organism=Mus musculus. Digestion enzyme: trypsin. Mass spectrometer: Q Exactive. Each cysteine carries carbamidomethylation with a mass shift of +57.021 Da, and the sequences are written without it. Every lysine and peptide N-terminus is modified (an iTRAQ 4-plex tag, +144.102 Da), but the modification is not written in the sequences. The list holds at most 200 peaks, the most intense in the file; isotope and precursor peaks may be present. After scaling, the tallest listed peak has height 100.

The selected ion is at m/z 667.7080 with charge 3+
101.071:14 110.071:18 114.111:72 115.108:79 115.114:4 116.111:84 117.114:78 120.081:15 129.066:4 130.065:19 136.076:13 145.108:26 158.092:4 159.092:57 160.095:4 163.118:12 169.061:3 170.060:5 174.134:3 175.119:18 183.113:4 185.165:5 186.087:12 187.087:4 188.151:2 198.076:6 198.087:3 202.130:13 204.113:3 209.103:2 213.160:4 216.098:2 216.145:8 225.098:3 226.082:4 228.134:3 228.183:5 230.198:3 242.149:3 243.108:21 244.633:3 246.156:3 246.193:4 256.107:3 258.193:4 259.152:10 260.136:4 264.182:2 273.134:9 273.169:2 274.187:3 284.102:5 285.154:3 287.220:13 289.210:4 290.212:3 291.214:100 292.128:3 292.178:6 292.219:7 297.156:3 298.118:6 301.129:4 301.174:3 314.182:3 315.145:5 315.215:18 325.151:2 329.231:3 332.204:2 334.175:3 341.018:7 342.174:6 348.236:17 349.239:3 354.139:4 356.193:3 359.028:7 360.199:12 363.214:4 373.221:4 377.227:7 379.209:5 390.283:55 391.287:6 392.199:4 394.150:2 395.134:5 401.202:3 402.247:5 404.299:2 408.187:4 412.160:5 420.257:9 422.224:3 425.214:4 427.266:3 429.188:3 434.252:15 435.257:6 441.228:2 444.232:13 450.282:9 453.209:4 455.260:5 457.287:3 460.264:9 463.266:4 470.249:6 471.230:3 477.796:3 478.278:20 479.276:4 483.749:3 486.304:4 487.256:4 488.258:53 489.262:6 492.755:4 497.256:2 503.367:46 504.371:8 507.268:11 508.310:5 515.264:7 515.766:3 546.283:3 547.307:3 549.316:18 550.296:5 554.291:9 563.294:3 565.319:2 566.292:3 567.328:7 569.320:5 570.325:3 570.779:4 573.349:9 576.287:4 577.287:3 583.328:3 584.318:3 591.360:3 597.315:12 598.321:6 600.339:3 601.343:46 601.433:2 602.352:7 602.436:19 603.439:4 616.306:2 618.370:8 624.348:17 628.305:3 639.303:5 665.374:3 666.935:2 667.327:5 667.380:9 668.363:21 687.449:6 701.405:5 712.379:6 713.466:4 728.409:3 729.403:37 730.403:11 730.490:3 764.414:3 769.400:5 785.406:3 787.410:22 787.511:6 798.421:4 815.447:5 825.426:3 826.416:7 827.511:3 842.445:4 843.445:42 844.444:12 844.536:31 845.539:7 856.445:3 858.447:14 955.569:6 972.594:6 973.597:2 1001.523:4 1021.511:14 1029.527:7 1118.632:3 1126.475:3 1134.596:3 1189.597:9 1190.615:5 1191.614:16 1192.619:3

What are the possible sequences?
NTQLQNWQGGQVLVK [0.99]

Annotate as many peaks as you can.
101.071 Imm-Q, 114.111 tag reporter, 115.108 tag reporter, 115.114 tag reporter, 116.111 tag reporter, 117.114 tag reporter, 145.108 tag ion, 158.092 internal QG-CO, 159.092 Imm-W, 160.095 Imm-W iso1, 185.165 internal VL-CO, 186.087 internal QG, 213.160 internal VL, 228.134 internal QV, 242.149 internal QL, 243.108 internal QN, 259.152 b1, 273.134 internal NW-CO, 274.187 y1-NH3, 285.154 internal GQV, 291.214 y1, 292.219 y1 iso1, 301.129 internal NW, 315.145 internal WQ, 332.204 a2, 342.174 internal GGQV, 356.193 internal LQN, 360.199 b2, 390.283 y2, 391.287 y2 iso1, 429.188 internal QNW, 460.264 a3, 470.249 b3-H2O, 471.230 b3-NH3, 488.258 b3, 489.262 b3 iso1, 503.367 y3, 504.371 y3 iso1, 573.349 a4, 583.328 b4-H2O, 584.318 b4-NH3, 601.343 b4, 602.352 b4 iso1, 602.436 y4, 603.439 y4 iso1, 701.405 a5, 712.379 b5-NH3, 713.466 y5-NH3, 729.403 b5, 730.403 b5 iso1, 730.490 y5, 787.511 y6, 815.447 a6, 825.426 b6-H2O, 826.416 b6-NH3, 827.511 y7-NH3, 843.445 b6, 844.444 b6 iso1, 844.536 y7, 845.539 y7 iso1, 955.569 y8-NH3, 972.594 y8, 973.597 y8 iso1, 1001.523 a7, 1029.527 b7

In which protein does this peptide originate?
Membrane-spanning 4-domains, subfamily A, member 14 (Ms4a14, A0A087WSD2), residues 999 to 1013.

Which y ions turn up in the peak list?
y1, y2, y3, y4, y5, y6, y7 and y8.

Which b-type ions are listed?
b1, b2, b3, b4, b5, b6 and b7.